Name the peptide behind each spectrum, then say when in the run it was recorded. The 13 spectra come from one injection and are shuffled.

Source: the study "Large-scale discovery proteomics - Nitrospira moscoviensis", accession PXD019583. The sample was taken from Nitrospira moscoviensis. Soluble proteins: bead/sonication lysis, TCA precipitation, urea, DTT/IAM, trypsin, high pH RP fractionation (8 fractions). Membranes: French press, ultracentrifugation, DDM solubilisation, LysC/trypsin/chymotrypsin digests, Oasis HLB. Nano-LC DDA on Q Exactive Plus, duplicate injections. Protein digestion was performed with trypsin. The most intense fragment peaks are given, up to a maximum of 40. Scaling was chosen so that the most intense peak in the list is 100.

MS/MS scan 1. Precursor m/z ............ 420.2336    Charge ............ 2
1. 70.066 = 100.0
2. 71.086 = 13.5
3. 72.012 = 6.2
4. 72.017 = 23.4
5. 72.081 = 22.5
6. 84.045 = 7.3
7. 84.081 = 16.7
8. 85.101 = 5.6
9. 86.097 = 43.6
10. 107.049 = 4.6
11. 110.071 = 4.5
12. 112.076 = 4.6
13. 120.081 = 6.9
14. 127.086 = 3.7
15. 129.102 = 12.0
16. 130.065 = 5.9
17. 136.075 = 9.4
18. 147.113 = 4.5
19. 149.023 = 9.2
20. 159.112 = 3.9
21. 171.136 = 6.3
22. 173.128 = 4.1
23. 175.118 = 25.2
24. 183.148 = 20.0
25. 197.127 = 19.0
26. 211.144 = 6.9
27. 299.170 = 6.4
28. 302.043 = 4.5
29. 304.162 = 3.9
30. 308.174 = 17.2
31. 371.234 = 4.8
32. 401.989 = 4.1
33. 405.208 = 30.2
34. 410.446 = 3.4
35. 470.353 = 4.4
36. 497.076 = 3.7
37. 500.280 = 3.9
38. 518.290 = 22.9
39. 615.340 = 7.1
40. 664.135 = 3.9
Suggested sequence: [-17.0265]-QIPLTER
ID confidence: near certain, 99%
Not ruled out: none
Identified fragments: 70.066 = imm(P); 84.045 = a1; 86.097 = imm(L/I); 175.118 = y1; 183.148 = internal IP-CO; 197.127 = a2; 211.144 = internal IP; 299.170 = y5-H2O 2+; 304.162 = y2; 308.174 = y5 2+; 405.208 = y3; 500.280 = y4-H2O; 518.290 = y4; 615.340 = y5
Retention time: 49.8 min

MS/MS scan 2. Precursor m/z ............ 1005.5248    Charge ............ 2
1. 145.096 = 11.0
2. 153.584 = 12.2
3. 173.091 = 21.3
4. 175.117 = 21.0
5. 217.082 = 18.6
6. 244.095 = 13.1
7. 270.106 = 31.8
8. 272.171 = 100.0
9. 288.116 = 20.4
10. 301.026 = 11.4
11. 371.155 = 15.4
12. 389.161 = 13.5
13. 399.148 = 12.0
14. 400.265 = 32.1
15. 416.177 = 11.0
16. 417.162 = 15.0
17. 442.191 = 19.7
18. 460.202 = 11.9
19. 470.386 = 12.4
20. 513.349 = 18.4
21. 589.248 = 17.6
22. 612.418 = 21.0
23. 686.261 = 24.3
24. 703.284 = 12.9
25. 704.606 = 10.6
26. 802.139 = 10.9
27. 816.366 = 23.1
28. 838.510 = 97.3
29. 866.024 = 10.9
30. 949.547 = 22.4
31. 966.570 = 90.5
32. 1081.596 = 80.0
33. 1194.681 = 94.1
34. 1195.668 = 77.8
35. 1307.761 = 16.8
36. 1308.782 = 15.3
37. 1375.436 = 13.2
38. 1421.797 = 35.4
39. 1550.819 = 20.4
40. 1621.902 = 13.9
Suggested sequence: ATDTAENIIDQPEVLKPR
ID confidence: near certain, 99%
Not ruled out: none
Identified fragments: 145.096 = a2; 173.091 = b2; 175.117 = y1; 217.082 = internal TD; 270.106 = b3-H2O; 272.171 = y2; 288.116 = b3; 371.155 = b4-H2O; 389.161 = b4; 400.265 = y3; 416.177 = internal TAEN; 417.162 = internal DTAE; 442.191 = b5-H2O; 460.202 = b5; 513.349 = y4; 589.248 = b6; 612.418 = y5; 686.261 = b7-NH3; 703.284 = b7; 816.366 = b8; 838.510 = y7; 949.547 = y8-NH3; 966.570 = y8; 1081.596 = y9; 1194.681 = y10; 1307.761 = y11; 1421.797 = y12; 1621.902 = y14
Retention time: 57.9 min

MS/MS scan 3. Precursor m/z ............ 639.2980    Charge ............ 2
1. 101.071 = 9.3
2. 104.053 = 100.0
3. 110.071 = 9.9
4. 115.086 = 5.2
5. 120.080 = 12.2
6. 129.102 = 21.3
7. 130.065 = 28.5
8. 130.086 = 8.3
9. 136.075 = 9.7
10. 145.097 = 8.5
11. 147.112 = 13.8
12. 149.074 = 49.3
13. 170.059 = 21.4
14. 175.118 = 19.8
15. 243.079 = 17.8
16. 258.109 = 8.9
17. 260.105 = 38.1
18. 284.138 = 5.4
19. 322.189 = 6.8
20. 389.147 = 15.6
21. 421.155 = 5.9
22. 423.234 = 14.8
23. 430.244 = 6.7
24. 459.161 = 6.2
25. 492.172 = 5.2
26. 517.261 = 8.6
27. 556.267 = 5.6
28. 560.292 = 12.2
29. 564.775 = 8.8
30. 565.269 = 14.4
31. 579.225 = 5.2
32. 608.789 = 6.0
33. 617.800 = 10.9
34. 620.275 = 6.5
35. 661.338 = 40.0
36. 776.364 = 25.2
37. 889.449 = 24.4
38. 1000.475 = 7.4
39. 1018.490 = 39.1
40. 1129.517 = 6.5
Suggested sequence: MQELDTHTFR
ID confidence: near certain, 99%
Not ruled out: none
Identified fragments: 101.071 = imm(Q); 104.053 = imm(M); 110.071 = imm(H); 120.080 = imm(F); 175.118 = y1; 243.079 = b2-NH3; 258.109 = internal QE; 260.105 = b2; 322.189 = y2; 389.147 = b3; 423.234 = y3; 560.292 = y4; 564.775 = y9-H2O 2+; 565.269 = y9-NH3 2+; 661.338 = y5; 776.364 = y6; 889.449 = y7; 1000.475 = y8-H2O; 1018.490 = y8; 1129.517 = y9-NH3
Retention time: 34.2 min

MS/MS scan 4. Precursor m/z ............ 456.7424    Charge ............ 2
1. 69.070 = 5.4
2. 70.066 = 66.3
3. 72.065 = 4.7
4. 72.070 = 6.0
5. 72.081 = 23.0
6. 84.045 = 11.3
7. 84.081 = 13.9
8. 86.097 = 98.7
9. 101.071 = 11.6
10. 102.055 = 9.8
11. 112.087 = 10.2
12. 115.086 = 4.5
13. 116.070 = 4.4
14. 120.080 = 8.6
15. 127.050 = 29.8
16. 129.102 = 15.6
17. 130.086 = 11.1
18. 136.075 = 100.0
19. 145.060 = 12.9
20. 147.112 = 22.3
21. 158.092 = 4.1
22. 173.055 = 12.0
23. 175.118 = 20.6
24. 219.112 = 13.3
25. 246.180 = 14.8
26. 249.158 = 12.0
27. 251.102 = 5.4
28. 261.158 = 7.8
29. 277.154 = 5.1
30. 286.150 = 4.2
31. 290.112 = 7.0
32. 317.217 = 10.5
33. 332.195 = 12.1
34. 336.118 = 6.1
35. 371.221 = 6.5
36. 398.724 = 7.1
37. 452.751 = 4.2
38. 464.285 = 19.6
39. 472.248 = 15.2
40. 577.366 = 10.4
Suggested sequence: GDYLFAVK
ID confidence: near certain, 99%
Not ruled out: none
Identified fragments: 72.081 = imm(V); 84.081 = imm(K-NH3); 86.097 = imm(L/I); 120.080 = imm(F); 129.102 = y1-H2O; 130.086 = y1-NH3; 136.075 = imm(Y); 145.060 = a2; 147.112 = y1; 173.055 = b2; 219.112 = internal FA; 246.180 = y2; 249.158 = internal YL-CO; 261.158 = internal LF; 277.154 = internal YL; 317.217 = y3; 332.195 = internal LFA; 336.118 = b3; 464.285 = y4; 577.366 = y5
Retention time: 51.5 min

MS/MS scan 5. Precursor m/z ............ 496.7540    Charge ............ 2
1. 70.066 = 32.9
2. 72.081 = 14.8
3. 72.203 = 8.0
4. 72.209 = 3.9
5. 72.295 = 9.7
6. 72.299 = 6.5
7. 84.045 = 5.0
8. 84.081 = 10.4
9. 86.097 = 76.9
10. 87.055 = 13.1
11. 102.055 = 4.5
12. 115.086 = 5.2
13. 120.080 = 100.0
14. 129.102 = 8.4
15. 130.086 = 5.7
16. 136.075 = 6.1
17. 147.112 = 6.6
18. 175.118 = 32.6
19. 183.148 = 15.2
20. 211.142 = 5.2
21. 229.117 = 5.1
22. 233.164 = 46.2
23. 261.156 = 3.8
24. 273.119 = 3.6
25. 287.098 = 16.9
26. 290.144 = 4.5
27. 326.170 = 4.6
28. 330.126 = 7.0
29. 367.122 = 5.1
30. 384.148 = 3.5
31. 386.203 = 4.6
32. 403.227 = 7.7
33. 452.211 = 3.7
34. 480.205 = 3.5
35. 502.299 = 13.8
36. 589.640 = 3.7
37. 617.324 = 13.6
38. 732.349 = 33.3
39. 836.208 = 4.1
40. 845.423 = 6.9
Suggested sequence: FLDDVLDR
ID confidence: near certain, 99%
Not ruled out: none
Identified fragments: 72.081 = imm(V); 86.097 = imm(L/I); 120.080 = imm(F); 175.118 = y1; 229.117 = internal LD; 233.164 = a2; 261.156 = b2; 273.119 = y2-NH3; 290.144 = y2; 330.126 = internal DDV; 386.203 = y3-NH3; 403.227 = y3; 502.299 = y4; 617.324 = y5; 732.349 = y6; 845.423 = y7
Retention time: 61.7 min

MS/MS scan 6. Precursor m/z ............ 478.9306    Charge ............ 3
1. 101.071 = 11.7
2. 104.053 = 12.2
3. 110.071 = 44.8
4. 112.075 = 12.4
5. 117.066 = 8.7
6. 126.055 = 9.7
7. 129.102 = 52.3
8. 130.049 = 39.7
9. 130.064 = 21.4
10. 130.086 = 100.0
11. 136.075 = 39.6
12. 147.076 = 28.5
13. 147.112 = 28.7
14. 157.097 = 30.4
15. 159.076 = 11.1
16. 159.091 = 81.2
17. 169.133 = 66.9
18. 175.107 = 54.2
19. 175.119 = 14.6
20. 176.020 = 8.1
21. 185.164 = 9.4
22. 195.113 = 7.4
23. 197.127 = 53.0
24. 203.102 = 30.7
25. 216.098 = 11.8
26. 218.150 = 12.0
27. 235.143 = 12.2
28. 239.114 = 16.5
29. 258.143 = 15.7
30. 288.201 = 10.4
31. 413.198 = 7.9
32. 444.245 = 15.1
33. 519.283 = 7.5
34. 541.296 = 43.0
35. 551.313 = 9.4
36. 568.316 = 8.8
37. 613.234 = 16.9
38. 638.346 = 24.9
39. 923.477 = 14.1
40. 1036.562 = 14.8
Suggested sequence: TTPVIDKEYLQK
ID confidence: near certain, 99%
Not ruled out: none
Identified fragments: 101.071 = imm(Q); 129.102 = y1-H2O; 130.086 = y1-NH3; 136.075 = imm(Y); 147.112 = y1; 175.107 = a2; 203.102 = b2; 258.143 = y2-NH3; 551.313 = y4; 568.316 = y9 2+; 923.477 = y7; 1036.562 = y8
Further peaks fit a co-eluting peptide: HTEMNWPPPEAK, charge 3, m/z 479.56; its peaks: 218.150 = y2; 239.114 = b2; 444.245 = y4; 541.296 = y5; 613.234 = b5; 638.346 = y6
Retention time: 35.4 min

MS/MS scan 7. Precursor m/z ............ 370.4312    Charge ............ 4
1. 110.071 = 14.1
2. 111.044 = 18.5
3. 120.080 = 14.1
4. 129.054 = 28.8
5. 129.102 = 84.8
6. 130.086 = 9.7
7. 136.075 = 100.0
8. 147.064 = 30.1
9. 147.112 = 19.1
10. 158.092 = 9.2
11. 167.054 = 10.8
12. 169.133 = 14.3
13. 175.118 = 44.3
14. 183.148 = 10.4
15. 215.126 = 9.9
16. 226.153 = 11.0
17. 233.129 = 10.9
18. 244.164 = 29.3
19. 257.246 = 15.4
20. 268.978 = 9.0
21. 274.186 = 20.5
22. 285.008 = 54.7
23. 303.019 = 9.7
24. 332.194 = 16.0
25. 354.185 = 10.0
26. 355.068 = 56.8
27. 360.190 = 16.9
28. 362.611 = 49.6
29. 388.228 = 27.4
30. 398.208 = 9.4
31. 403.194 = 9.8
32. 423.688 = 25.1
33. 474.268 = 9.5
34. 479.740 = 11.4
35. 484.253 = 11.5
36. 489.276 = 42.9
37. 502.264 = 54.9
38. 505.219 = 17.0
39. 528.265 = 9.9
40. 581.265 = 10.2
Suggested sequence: M[+15.9949]LYPYEERHPK
ID confidence: near certain, 99%
Not ruled out: none
Identified fragments: 110.071 = imm(H); 129.102 = y1-H2O; 130.086 = y1-NH3; 136.075 = imm(Y); 147.112 = y1; 226.153 = y2-H2O; 233.129 = a2; 244.164 = y2; 360.190 = b3-CH4SO; 398.208 = y6 2+; 479.740 = y7 2+; 528.265 = y8 2+
Retention time: 20.4 min

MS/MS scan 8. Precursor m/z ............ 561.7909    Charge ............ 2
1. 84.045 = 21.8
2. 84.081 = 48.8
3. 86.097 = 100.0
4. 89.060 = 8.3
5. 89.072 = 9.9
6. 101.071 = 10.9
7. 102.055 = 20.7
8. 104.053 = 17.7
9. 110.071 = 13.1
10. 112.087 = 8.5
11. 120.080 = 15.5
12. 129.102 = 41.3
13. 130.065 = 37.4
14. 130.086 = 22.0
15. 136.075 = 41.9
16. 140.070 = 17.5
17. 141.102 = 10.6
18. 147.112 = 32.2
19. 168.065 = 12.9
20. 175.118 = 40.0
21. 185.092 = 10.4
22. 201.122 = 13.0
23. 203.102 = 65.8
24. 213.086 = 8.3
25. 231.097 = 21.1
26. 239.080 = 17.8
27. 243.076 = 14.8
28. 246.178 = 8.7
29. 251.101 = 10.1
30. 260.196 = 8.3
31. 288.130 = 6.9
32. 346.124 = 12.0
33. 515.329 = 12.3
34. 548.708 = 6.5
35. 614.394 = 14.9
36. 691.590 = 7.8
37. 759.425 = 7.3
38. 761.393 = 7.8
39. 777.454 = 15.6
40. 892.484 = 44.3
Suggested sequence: TEDYVNLLR
ID confidence: near certain, 99%
Not ruled out: none
Identified fragments: 84.045 = imm(E-H2O); 86.097 = imm(L/I); 102.055 = imm(E); 112.087 = imm(R-NH3); 136.075 = imm(Y); 175.118 = y1; 203.102 = a2; 213.086 = b2-H2O; 231.097 = b2; 346.124 = b3; 515.329 = y4; 614.394 = y5; 777.454 = y6; 892.484 = y7
Retention time: 58.3 min

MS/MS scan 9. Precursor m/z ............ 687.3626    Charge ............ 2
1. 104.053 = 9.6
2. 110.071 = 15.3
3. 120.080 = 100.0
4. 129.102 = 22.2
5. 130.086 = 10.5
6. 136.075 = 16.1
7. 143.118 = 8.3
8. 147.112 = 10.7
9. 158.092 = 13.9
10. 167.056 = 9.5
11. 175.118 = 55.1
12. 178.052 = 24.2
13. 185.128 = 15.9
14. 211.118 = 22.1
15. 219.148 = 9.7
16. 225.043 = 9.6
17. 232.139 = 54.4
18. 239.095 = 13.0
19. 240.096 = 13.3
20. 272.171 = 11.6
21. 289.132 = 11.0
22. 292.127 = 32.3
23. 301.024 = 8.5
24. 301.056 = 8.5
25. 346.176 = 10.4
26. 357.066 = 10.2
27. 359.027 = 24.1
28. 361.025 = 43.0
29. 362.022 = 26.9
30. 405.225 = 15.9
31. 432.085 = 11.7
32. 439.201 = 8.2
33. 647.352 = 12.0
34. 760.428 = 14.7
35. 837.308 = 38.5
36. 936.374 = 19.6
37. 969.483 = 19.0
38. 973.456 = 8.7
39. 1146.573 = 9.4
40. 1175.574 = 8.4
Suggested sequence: AREQELLEVMR
ID confidence: near certain, 99%
Not ruled out: none
Identified fragments: 104.053 = imm(M); 158.092 = y1-NH3; 175.118 = y1; 211.118 = b2-NH3; 289.132 = y2-NH3; 405.225 = y3; 647.352 = y5; 760.428 = y6; 969.483 = b8; 1146.573 = y9
Retention time: 47.0 min

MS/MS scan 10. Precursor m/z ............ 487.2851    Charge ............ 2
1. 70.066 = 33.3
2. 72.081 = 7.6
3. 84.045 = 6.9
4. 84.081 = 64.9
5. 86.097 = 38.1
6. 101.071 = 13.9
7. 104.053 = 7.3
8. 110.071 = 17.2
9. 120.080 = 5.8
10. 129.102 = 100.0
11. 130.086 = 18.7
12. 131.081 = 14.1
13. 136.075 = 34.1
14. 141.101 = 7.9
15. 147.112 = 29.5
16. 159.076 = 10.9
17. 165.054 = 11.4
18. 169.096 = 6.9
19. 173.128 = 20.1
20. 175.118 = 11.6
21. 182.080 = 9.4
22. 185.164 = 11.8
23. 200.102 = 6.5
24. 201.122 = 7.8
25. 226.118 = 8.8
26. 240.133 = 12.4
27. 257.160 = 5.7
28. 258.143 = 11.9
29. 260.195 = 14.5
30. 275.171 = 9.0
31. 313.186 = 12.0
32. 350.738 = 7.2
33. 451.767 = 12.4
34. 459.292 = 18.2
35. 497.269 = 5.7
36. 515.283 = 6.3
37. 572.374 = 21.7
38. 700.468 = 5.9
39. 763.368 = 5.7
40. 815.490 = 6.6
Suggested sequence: ASDKLAQLK
ID confidence: near certain, 99%
Not ruled out: none
Identified fragments: 84.045 = imm(Q-NH3); 84.081 = imm(K-NH3); 86.097 = imm(L/I); 101.071 = imm(Q); 129.102 = y1-H2O; 130.086 = y1-NH3; 131.081 = a2; 147.112 = y1; 159.076 = b2; 258.143 = b5 2+; 260.195 = y2; 313.186 = internal LAQ; 350.738 = y6 2+; 451.767 = y8 2+; 459.292 = y4; 497.269 = b5-H2O; 515.283 = b5; 572.374 = y5; 700.468 = y6; 815.490 = y7
Retention time: 11.3 min

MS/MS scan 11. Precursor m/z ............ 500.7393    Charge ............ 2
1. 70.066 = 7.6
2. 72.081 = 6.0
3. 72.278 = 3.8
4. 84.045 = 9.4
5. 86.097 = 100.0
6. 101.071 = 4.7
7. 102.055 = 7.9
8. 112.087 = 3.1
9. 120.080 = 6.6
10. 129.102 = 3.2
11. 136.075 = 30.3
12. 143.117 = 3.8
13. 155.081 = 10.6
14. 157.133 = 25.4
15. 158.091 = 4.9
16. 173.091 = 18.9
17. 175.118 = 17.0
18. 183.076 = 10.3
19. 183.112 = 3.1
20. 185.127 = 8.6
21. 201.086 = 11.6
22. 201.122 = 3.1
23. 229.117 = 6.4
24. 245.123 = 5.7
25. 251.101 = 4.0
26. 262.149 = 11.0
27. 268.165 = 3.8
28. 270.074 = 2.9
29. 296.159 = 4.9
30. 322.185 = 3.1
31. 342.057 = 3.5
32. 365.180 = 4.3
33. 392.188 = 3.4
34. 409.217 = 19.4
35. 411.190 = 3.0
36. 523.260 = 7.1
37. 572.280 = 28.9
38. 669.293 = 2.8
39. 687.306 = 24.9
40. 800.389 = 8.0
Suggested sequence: EALDYFSR
ID confidence: near certain, 99%
Not ruled out: none
Identified fragments: 84.045 = imm(E-H2O); 86.097 = imm(L/I); 102.055 = a1; 112.087 = imm(R-NH3); 120.080 = imm(F); 136.075 = imm(Y); 157.133 = internal AL-CO; 158.091 = y1-NH3; 173.091 = a2; 175.118 = y1; 183.076 = b2-H2O; 185.127 = internal AL; 201.086 = b2; 201.122 = internal LD-CO; 229.117 = internal LD; 245.123 = y2-NH3; 262.149 = y2; 296.159 = b3-H2O; 392.188 = y3-NH3; 409.217 = y3; 411.190 = b4-H2O; 572.280 = y4; 669.293 = y5-H2O; 687.306 = y5; 800.389 = y6
Retention time: 49.4 min

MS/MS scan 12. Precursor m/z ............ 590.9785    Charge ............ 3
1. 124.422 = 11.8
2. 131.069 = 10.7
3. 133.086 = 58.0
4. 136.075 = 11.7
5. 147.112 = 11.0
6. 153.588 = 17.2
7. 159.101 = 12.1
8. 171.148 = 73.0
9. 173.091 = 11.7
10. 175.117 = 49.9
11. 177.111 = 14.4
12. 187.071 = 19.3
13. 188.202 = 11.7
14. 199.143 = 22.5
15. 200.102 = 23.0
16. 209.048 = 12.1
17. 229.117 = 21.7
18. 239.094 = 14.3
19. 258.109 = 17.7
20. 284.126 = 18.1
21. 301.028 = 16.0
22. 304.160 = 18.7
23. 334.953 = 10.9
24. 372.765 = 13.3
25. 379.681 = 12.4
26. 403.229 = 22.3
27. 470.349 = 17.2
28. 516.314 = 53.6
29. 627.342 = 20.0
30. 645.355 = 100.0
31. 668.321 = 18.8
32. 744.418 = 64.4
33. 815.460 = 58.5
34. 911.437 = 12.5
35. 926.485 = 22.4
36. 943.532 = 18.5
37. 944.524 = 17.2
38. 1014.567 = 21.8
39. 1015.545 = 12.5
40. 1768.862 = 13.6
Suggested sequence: VVGEAETAAQAVELVER
ID confidence: near certain, 99%
Not ruled out: none
Identified fragments: 171.148 = a2; 173.091 = internal TA; 175.117 = y1; 187.071 = internal GE; 199.143 = b2; 200.102 = internal AQ; 229.117 = internal VE; 258.109 = internal GEA; 304.160 = y2; 403.229 = y3; 516.314 = y4; 627.342 = y5-H2O; 645.355 = y5; 668.321 = b7-H2O; 744.418 = y6; 815.460 = y7; 926.485 = y8-NH3; 943.532 = y8; 1014.567 = y9
Retention time: 73.9 min

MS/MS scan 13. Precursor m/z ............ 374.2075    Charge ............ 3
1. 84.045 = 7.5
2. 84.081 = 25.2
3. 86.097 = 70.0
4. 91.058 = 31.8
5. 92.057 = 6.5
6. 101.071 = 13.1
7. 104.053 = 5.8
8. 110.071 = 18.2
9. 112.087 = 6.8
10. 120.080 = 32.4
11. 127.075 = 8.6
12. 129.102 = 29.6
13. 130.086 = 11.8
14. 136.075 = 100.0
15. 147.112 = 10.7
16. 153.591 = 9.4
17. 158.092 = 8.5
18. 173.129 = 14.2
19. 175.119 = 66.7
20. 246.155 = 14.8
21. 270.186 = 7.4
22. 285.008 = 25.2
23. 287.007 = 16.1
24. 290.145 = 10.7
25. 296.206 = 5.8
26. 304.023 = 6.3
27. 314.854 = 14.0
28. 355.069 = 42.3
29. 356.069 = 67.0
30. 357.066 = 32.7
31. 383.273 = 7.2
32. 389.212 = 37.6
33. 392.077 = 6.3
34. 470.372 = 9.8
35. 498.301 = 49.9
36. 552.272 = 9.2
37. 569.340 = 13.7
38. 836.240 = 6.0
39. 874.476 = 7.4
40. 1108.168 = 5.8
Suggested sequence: RLLDAYVDR
ID confidence: near certain, 99%
Not ruled out: none
Identified fragments: 86.097 = imm(L/I); 112.087 = imm(R-NH3); 136.075 = imm(Y); 158.092 = y1-NH3; 175.119 = y1; 270.186 = b2; 290.145 = y2; 383.273 = b3; 389.212 = y3; 498.301 = b4; 552.272 = y4; 569.340 = b5
Retention time: 38.8 min